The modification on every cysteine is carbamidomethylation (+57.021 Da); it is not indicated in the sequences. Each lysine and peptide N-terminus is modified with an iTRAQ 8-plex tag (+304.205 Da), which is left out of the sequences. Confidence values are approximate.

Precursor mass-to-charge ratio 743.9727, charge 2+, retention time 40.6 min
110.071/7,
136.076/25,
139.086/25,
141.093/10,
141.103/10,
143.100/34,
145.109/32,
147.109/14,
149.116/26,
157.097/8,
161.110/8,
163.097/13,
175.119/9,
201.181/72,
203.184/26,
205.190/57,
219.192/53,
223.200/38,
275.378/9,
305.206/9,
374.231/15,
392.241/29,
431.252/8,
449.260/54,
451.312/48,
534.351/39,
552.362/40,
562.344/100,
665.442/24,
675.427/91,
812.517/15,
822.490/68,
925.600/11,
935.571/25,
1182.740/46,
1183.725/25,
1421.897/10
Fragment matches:
  451.312 y1 +K
  552.362 y2 +T
  665.442 y3 +I
  812.517 y4 +F
  925.600 y5 +I
  392.241 b1 +S
  449.260 b2 +G
  562.344 b3 +I
  675.427 b4 +I
  822.490 b5 +F
  935.571 b6 +I
  431.252 b2-H2O
  534.351 a3
Plausible peptides:
1. SGIIFITK (99%)
Elemental formula: C56[13C]14H119N15[15N]2O17 | Calculated mass: 1485.9380 Da | Error: -4.8 ppm | Cleavages seen: 7 of 7 | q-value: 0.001 | Measured neutral mass: 1485.931 Da

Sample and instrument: The protein sample was treated with trypsin for digestion. Analysis was carried out on Q Exactive.